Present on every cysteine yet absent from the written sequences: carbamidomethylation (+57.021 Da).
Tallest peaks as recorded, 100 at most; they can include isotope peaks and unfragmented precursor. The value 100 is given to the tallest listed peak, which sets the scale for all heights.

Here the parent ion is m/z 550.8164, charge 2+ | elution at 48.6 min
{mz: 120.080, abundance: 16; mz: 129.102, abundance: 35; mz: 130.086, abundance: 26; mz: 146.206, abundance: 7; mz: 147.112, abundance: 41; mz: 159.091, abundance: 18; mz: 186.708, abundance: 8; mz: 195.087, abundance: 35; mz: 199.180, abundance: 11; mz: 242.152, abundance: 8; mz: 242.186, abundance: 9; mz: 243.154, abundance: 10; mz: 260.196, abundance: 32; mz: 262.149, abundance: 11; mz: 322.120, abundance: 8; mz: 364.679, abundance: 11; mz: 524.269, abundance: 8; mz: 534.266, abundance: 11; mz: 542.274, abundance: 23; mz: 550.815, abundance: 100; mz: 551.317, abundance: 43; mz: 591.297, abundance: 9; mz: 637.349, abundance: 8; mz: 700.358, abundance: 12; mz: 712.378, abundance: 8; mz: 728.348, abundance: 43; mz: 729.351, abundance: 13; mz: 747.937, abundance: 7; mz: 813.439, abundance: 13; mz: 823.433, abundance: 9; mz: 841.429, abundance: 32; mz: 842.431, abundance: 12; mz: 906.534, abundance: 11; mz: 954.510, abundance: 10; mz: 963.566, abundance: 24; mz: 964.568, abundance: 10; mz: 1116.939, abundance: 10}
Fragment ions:
m/z 120.080: imm F
m/z 129.102: y1-H2O
m/z 130.086: y1-NH3
m/z 147.112: y1
m/z 159.091: imm W
m/z 195.087: b2
m/z 242.186: y2-H2O
m/z 260.196: y2
m/z 364.679: b6^2+
m/z 524.269: b5-H2O
m/z 534.266: FTVW internal
m/z 542.274: b5
m/z 550.815: precursor^2+
m/z 551.317: precursor^2+ M+1
m/z 700.358: a6
m/z 728.348: b6
m/z 729.351: b6 M+1
m/z 813.439: a7
m/z 823.433: b7-H2O
m/z 841.429: b7
m/z 842.431: b7 M+1
m/z 906.534: y7
m/z 954.510: b8
m/z 963.566: y8
m/z 964.568: y8 M+1
Match: HGFTVWLLK
Assignment confidence: very strong, 99%
Lower-ranked matches: none in contention
Modifications: none
Explained intensity: 85%
Cleavages seen: 6 of 8
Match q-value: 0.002
Protein: Beta-catenin-like protein 1 N-terminal domain-containing protein (ctnb-1, P91401)
Residues whose order the peaks leave open: F3-V5

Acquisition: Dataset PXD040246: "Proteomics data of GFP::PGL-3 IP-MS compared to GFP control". Sample organism: Caenorhabditis elegans. Sample details: material: embryos; treatment: heat stress (26 °C); extract: GFP-Trap immunoprecipitation. The protease here was trypsin. Fragmentation was carried out by HCD, with Orbitrap Exploris 480 as the instrument.